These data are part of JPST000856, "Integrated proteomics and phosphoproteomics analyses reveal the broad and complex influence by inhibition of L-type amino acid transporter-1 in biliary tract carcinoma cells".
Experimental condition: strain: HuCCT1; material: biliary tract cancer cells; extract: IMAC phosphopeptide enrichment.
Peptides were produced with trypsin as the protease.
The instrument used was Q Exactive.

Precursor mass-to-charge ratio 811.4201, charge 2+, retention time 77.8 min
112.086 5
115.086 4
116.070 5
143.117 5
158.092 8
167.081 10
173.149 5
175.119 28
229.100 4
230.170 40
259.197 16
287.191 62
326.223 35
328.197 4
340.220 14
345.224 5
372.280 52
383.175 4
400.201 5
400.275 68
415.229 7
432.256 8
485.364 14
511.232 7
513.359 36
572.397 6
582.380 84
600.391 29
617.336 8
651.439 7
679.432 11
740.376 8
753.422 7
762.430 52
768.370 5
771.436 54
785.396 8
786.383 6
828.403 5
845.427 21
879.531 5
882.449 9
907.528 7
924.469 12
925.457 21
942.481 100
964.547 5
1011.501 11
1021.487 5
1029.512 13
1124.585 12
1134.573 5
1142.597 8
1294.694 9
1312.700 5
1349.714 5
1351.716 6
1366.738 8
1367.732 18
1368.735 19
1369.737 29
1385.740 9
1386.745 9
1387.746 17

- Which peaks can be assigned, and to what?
  942.481 is y9 | 582.380 is b4-H3PO4 | 400.275 is b2 | 287.191 is b1 | 372.280 is a2 | 762.430 is precursor-H3PO4 2+ | 230.170 is intact tag | 513.359 is b3 | 175.119 is y1 | 845.427 is y8 | 925.457 is y9-NH3 | 259.197 is a1 | 485.364 is a3 | 924.469 is y9-H2O | 1124.585 is y11-H3PO4 | 679.432 is b5-H3PO4 | 1011.501 is y10-H3PO4 | 617.336 is y6 | 432.256 is y4 | 158.092 is y1-NH3 | 511.232 is internal PPMGQ | 415.229 is y4-NH3 | 907.528 is b7-H3PO4 | 828.403 is y8-NH3 | 345.224 is y3 | 964.547 is b8-H3PO4 | 112.086 is imm. R-NH3 | 383.175 is internal PPMG | 328.197 is y3-NH3 | 229.100 is internal PM

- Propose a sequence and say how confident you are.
  [+229.1629]-GLLS[+79.9663]PPMGQSGLR
Match probability: 0.99

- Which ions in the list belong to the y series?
  y1, y3, y4, y6, y8 and y9.

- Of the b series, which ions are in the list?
  b1, b2 and b3.

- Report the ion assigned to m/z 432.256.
  m/z 432.256 is y4: the last 4 residues (SGLR), charge 1+.

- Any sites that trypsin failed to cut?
  None present.